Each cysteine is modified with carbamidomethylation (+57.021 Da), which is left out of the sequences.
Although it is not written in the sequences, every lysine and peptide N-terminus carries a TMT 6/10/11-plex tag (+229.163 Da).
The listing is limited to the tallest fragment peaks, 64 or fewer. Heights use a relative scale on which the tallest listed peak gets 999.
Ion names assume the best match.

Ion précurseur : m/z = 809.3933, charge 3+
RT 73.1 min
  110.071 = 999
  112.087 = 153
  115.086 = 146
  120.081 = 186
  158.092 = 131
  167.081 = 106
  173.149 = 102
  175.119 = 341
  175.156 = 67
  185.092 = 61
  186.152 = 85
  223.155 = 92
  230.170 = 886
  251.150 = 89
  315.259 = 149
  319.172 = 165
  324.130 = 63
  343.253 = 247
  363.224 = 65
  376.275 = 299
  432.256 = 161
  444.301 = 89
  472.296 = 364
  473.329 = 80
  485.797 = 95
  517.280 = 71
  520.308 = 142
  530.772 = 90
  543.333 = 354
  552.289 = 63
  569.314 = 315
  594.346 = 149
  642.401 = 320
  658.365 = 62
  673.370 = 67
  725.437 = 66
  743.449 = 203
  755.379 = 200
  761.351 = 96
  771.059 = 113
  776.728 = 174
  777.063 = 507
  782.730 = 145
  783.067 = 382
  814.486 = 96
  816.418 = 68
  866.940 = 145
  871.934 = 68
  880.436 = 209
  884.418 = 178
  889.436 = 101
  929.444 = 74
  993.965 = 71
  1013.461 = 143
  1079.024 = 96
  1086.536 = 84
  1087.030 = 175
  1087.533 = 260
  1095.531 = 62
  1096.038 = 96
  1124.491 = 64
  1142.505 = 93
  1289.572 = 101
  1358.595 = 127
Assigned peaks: {"175.119": "y1", "319.172": "y3", "432.256": "y4", "569.314": "y5", "755.379": "y7", "884.418": "y8", "1013.461": "y9", "1142.505": "y10", "1289.572": "y11", "343.253": "b1", "472.296": "b2", "543.333": "b3", "642.401": "b4", "743.449": "b5", "814.486": "b6", "485.797": "b7²⁺", "158.092": "y1-NH3", "552.289": "y5-NH3", "1124.491": "y10-H2O", "1358.595": "y12-H3PO4", "725.437": "b5-H2O", "520.308": "b8-H3PO4²⁺", "658.365": "b10-H3PO4²⁺", "880.436": "b14-H3PO4²⁺", "315.259": "a1", "444.301": "a2", "776.728": "prec-H3PO4³⁺", "223.155": "int. HL-CO", "251.150": "int. HL", "324.130": "int. GEH", "110.071": "imm H", "112.087": "imm R-NH3", "120.081": "imm F", "230.170": "whole tag"}
Sequences that fit:
1) LEAVTARS[+79.9663]FEEEGEHLGSR (confidence 99%)
Precursor error: +4.2 ppm; Bond coverage: 16 of 18; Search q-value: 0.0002; From protein: Oxysterol-binding protein-related protein 1 (OSBPL1A, Q9BXW6); Protein positions: 492-510; Taxon: Homo sapiens; Residues whose order the peaks leave open: G13-E14, G17-S18

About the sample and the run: Sampled organism(s): Homo sapiens. Conditions of this sample: material: biliary tract cancer cells; strain: KKU-100; time: 15 min; extract: Fe(III)-IMAC phosphopeptide enrichment. The peptides come from proteins digested with trypsin. The data come from Q Exactive.